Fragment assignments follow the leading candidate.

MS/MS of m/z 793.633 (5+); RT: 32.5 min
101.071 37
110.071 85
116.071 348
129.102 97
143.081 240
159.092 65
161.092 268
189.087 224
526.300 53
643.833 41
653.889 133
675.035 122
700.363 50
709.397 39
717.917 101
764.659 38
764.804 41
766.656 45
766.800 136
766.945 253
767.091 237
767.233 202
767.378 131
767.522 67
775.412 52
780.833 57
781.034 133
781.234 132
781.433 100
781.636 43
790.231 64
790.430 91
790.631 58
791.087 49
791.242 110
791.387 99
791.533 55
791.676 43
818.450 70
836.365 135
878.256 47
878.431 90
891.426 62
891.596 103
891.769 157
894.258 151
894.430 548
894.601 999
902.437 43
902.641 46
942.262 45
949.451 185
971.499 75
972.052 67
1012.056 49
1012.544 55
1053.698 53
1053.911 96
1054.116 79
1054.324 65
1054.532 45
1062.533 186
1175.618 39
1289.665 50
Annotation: prec-CH4SO^5 isotope (781.034) | y11++ (653.889) | prec-CH4SO^5 2nd isotope (781.234) | y18+++ (675.035) | y12++ (717.917) | prec-CH4SO^5 3rd isotope (781.433) | prec-NH3^5 isotope (790.430) | prec-NH3^5 (790.231) | prec-NH3^5 2nd isotope (790.631) | prec-CH4SO^5 (780.833) | y21+++ (775.412) | y18++ (1012.056) | b12++ (643.833) | y12-NH3++ (709.397) | imm(Q) (101.071)
Sequences that fit:
* VTSLEKNQTVADIIKDSVPSGM(ox)SIQPGDRVQLLRPR (weak, 60%)

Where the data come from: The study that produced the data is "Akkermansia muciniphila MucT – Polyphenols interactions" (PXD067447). The material is from Akkermansia muciniphila ATCC BAA-835. Conditions of this sample: strain: MucT (ATCC BAA-835); material: cells; medium: basal medium; treatment: vehicle control; time: 21 h. Protein digestion was performed with trypsin. Recorded with HCD fragmentation (instrument: Orbitrap Exploris 480).